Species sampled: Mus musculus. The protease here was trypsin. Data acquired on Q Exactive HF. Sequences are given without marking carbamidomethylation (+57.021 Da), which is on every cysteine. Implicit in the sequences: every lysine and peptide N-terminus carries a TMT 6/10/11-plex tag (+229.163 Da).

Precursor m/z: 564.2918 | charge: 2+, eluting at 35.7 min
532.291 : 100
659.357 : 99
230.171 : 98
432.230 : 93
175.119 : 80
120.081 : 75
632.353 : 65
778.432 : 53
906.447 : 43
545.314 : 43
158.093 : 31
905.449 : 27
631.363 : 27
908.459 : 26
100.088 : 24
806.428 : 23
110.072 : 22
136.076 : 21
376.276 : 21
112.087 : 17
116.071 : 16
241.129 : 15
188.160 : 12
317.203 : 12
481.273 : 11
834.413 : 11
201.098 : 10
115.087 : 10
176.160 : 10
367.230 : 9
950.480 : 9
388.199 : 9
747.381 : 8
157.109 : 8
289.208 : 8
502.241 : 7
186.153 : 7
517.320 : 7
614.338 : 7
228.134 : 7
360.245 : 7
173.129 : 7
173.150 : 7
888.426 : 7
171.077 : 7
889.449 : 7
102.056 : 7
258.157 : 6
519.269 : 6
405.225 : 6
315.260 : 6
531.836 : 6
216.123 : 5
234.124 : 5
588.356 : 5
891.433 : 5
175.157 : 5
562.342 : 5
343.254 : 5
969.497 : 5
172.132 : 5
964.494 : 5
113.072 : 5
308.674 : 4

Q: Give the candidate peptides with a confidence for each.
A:
  SDLNFM(+15.99)R 99%

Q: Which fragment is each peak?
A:
532.29	precursor-CH4SO++
659.36	b4
230.17	cleaved tag
432.23	b2
175.12	y1
120.08	Imm-F
632.35	y5-CH4SO
778.43	a5
545.31	b3
158.09	y1-NH3
631.36	a4
806.43	b5
112.09	Imm-R-NH3
317.20	b1
747.38	y6-CH4SO
157.11	y1-H2O
289.21	a1
517.32	a3
258.16	y2-CH4SO
519.27	y4-CH4SO
405.23	y3-CH4SO

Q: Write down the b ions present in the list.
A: b1, b2, b3, b4 and b5.

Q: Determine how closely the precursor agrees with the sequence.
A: Since the calculated m/z is 564.2895, the error works out to +4.1 ppm.

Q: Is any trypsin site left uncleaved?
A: No, none.